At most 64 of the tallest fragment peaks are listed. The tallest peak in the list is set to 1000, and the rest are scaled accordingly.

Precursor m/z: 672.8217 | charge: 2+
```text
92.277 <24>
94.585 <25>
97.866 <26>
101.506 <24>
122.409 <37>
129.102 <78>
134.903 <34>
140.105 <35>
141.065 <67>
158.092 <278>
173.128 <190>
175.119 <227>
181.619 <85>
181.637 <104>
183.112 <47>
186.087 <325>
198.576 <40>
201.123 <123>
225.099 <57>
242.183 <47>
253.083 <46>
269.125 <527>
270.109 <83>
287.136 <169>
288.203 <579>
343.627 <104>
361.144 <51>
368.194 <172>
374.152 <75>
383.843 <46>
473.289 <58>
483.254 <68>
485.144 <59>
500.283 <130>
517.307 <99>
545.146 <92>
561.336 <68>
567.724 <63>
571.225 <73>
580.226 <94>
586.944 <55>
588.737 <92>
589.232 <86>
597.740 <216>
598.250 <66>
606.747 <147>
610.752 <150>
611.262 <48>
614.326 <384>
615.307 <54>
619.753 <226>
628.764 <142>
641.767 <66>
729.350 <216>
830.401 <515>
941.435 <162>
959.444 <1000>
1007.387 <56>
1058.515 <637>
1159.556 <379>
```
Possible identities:
- NATVETDNPDLR: almost certain
Formula: C54H89N17O23 | Precursor mass error: -2.1 ppm | Backbone bonds with an ion: 9 of 11 | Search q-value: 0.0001 | Precursor neutral mass: 1343.629 Da
Ion assignments: y1 175.119; y2 288.203; y4 500.283; y5 614.326; y6 729.350; y7 830.401; y8 959.444; y9 1058.515; y10 1159.556; b2 186.087; b3 287.136; y4-NH3 483.254; y8-H2O 941.435; b3-H2O 269.125; b3-NH3 270.109; b4-H2O 368.194; a2 158.092; int. TV-CO 173.128; int. TV-H2O 183.112; int. TV 201.123

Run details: Sample species: Arabidopsis thaliana. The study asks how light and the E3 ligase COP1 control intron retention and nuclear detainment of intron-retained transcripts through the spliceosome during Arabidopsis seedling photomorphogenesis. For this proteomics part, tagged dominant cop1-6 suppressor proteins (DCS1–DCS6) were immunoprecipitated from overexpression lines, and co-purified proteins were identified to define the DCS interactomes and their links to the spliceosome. Experimental condition: genotype: DCS1 overexpression (YFP tag); treatment: immunoprecipitation bait DCS1 (YFP tag). Digestion was done with trypsin. Precursors were fragmented using HCD; instrument: Orbitrap Fusion.